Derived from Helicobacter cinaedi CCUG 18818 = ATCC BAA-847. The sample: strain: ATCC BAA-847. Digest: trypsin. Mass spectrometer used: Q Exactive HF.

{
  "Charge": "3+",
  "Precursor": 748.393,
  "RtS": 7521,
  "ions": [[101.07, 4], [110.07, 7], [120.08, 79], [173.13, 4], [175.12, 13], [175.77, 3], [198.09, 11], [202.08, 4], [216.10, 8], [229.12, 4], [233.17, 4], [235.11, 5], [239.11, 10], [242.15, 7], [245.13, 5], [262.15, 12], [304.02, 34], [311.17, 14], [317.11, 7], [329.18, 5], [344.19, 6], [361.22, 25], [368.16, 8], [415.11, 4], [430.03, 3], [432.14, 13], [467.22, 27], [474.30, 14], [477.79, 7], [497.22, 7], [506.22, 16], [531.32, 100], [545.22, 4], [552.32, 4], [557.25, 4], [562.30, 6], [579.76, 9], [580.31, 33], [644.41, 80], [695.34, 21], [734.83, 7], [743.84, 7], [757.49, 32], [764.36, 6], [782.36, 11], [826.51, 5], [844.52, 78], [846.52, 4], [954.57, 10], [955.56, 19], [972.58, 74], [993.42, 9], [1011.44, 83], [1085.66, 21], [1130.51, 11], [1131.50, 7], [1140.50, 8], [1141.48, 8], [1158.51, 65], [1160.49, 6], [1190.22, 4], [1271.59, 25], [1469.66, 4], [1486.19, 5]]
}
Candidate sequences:
#1 HTEVIDSNDFIQSLLGIVSR | 99%
Chemical formula: C98H159N27O33
Calculated mass: 2242.1594 Da
Intensity explained: 91%
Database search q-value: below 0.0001
Order taken from the database: H1-T2, N8-D9
Annotated peaks: 531.32 -> y5; 1011.44 -> b9; 644.41 -> y6; 120.08 -> Imm-F; 844.52 -> y8; 972.58 -> y9; 1158.51 -> b10; 580.31 -> b5; 757.49 -> y7; 467.22 -> b4; 1271.59 -> b11; 361.22 -> y3; 1085.66 -> y10; 695.34 -> b6; 955.56 -> y9-NH3; 506.22 -> b9²⁺; 311.17 -> int. IQS-H2O; 474.30 -> y4; 175.12 -> y1; 432.14 -> int. DSND; 262.15 -> y2; 1130.51 -> a10; 782.36 -> b7; 198.09 -> int. QS-H2O; 954.57 -> y9-H2O; 239.11 -> b2; 579.76 -> b10²⁺; 1141.48 -> b10-NH3; 1140.50 -> b10-H2O; 216.10 -> int. QS; 368.16 -> b3; 497.22 -> b9-H2O²⁺; 743.84 -> b13²⁺; 317.11 -> int. DSN; 734.83 -> b13-H2O²⁺; 242.15 -> int. IQ; 110.07 -> Imm-H; 477.79 -> y9-H2O²⁺; 344.19 -> y3-NH3; 764.36 -> b7-H2O; 562.30 -> b5-H2O; 329.18 -> int. IQS; 245.13 -> y2-NH3; 826.51 -> y8-H2O; 1469.66 -> b13-NH3; 202.08 -> int. SN; 552.32 -> a5; 101.07 -> Imm-Q; 229.12 -> int. EV